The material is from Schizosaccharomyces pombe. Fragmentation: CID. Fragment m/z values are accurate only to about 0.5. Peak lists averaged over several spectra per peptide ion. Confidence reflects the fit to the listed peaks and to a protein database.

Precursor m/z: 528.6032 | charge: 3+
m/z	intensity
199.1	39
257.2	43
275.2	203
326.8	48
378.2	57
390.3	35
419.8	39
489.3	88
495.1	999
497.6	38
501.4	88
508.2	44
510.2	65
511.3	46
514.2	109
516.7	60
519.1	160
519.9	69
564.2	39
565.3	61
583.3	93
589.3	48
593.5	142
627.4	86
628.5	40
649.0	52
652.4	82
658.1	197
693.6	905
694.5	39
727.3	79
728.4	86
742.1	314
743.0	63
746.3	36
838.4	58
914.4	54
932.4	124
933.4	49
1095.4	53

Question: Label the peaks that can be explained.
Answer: y2+ (275.2); y3+ (390.3); y4+ (489.3); y5+ (652.4); y5++ (326.8); y7+ (838.4); y7++ (419.8); y8++ (501.4); y10++ (593.5); y11++ (658.1); y12++ (693.6); y13++ (742.1); y13+++ (495.1); b2+ (199.1); b6+ (583.3); b7+ (746.3); b9+ (932.4); b10+ (1095.4); y2-H2O+ (257.2); y11-H2O++ (649.0); b6-H2O+ (565.3); b7-H2O+ (728.4); b9-H2O+ (914.4); b9+ isotope (933.4)

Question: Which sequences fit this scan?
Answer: TPAEAIYGEYVDKK
Confidence: firm

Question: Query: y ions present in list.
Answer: y2, y3, y4, y5, y7, y8, y10, y11, y12 and y13.

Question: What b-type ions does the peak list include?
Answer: b2, b6, b7, b9 and b10.

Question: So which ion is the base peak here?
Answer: It is y13+++ at m/z 495.1: the last 13 residues (PAEAIYGEYVDKK), charge 3+.

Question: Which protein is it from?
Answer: Small ribosomal subunit protein uS17A (rps1101, P0CT73), residues 41 to 54 (shared; other genes: 1).